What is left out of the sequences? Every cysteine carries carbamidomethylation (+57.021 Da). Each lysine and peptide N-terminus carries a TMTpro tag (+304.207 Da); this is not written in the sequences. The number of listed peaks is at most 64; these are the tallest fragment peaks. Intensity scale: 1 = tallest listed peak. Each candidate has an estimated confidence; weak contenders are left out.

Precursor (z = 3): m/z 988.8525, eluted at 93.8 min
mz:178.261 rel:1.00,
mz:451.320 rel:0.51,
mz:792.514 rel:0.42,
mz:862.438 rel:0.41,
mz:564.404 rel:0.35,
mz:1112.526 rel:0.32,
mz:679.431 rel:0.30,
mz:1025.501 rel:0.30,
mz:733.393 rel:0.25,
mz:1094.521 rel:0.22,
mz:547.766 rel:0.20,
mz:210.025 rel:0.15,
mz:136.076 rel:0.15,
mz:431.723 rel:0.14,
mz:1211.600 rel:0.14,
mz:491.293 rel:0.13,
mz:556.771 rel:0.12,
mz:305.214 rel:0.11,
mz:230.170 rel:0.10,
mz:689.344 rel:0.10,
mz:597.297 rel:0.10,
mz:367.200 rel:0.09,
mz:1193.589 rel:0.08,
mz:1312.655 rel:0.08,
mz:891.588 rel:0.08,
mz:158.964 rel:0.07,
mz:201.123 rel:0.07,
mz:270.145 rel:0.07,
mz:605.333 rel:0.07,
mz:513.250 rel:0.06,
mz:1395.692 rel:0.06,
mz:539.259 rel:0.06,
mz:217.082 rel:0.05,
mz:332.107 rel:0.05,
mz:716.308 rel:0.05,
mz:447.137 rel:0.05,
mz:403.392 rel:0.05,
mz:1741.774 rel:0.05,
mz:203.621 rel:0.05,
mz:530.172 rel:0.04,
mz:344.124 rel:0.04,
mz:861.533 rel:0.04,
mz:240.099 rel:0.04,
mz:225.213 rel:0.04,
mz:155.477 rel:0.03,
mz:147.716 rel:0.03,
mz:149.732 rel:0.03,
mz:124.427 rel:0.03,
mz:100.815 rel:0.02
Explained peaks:
y1 451.320
y2 564.404
y3 679.431
y4 792.514
y5 891.588
b1 491.293
b3 605.333
b4 733.393
b5 862.438
b6 1025.501
b7 1112.526
b8 1211.600
b9 1312.655
b7-H2O 1094.521
b8-H2O 1193.589
b10-H2O 1395.692
int. VT 201.123
int. SE 217.082
int. SED 332.107
int. SEDD 447.137
imm Y 136.076
tag ion 305.214
Match: WGGQEYSVTTLSEDDTVLDLK (0.99)
PTMs: only the fixed ones
Monoisotopic mass: 2963.5261 Da
Mass error: +3.2 ppm
Matched intensity: 60%
Bonds covered: 13 of 20
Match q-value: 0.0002
Species: Mus musculus
Precursor neutral mass: 2963.536 Da

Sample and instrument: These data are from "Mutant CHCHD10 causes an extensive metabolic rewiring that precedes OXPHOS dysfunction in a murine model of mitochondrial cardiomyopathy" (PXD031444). The sample derives from Mus musculus. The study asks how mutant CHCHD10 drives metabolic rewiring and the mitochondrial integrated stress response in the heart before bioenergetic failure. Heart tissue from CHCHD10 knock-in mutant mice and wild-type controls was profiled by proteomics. Proteolysis was carried out with trypsin. Setup: Orbitrap Fusion Lumos, HCD.